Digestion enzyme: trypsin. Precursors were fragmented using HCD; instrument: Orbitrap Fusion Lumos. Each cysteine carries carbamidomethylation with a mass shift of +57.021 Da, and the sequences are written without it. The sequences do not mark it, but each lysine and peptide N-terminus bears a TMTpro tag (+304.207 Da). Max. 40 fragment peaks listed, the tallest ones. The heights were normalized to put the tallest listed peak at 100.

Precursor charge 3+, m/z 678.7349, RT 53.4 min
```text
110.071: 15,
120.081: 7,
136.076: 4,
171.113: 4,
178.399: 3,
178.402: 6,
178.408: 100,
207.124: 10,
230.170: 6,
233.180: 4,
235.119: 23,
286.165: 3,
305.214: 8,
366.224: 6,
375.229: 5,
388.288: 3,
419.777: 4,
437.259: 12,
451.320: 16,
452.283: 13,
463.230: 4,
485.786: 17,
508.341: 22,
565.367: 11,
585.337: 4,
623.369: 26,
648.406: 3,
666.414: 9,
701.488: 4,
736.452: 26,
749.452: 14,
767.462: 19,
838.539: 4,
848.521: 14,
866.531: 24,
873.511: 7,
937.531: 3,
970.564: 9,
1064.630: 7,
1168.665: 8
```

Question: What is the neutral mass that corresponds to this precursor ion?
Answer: 2033.183 Da, found by subtracting 1.00728 from the m/z and multiplying the difference by 3.

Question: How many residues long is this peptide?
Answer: The peptide is 12 residues long.

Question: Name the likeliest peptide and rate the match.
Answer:
  FITTVGIDFREK	99%

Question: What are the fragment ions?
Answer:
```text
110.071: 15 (none),
120.081: 7 (imm F),
136.076: 4 (none),
171.113: 4 (none),
178.399: 3 (none),
178.402: 6 (none),
178.408: 100 (none),
207.124: 10 (none),
230.170: 6 (none),
233.180: 4 (none),
235.119: 23 (none),
286.165: 3 (none),
305.214: 8 (whole tag),
366.224: 6 (none),
375.229: 5 (none),
388.288: 3 (none),
419.777: 4 (none),
437.259: 12 (none),
451.320: 16 (y1+),
452.283: 13 (b1+),
463.230: 4 (none),
485.786: 17 (none),
508.341: 22 (none),
565.367: 11 (b2+),
585.337: 4 (none),
623.369: 26 (none),
648.406: 3 (b3-H2O+),
666.414: 9 (b3+),
701.488: 4 (none),
736.452: 26 (none),
749.452: 14 (b4-H2O+),
767.462: 19 (b4+),
838.539: 4 (a5+),
848.521: 14 (b5-H2O+),
866.531: 24 (b5+),
873.511: 7 (none),
937.531: 3 (none),
970.564: 9 (none),
1064.630: 7 (none),
1168.665: 8 (y7+)
```

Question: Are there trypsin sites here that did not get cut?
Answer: Missed sites: 1, after R10.